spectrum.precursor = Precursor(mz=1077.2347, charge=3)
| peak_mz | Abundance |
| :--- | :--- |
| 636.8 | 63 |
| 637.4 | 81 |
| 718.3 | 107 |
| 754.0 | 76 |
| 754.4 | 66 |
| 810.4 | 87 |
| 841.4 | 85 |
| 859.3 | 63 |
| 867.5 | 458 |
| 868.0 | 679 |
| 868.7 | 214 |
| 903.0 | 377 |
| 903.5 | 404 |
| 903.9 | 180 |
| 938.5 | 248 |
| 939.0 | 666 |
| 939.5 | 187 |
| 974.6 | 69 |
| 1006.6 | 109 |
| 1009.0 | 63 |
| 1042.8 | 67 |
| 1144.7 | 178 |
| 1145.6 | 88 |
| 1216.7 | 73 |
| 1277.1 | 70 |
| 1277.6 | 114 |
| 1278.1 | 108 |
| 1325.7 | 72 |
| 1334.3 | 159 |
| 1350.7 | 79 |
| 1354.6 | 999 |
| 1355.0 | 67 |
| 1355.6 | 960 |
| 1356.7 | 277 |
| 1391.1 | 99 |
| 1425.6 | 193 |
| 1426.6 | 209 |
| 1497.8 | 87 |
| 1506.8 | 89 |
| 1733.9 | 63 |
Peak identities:
- 841.4: y7
- 1354.6: y12
- 1425.6: y13
- 974.6: b7
- 1144.7: b9
- 636.8: b11++
- 718.3: b12++
- 1506.8: b13
- 754.0: b13++
- 1733.9: b15
- 868.0: b15++
- 903.5: b16++
- 939.0: b17++
- 1006.6: b19-H2O++
- 1145.6: b9 isotope
- 1426.6: y13 isotope
Candidate peptides:
1. (tmtpro)-SAGVEILGIAGYAQVAAPGDDEPVLDEIR: 0.90
Modifications: a TMTpro tag on the N-terminus
Monoisotopic mass: 3228.6839 Da
Bond coverage: 9 of 28
Organism: Streptomyces formicae
Neutral mass: 3228.682 Da
Order not shown by the fragments: S1-L7, G8-I9, A10-G11, Q14-V15, P18-E22, P23-R29

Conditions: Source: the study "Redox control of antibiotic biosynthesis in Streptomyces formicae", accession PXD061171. Species: Streptomyces formicae. Sample conditions: material: whole-cell biomass; medium: SFM agar; time: 5 days growth. The digest was prepared with trypsin. Tandem mass spectra were obtained on Orbitrap Eclipse by means of CID fragmentation. The fragment scans are low resolution (about ±0.5 m/z).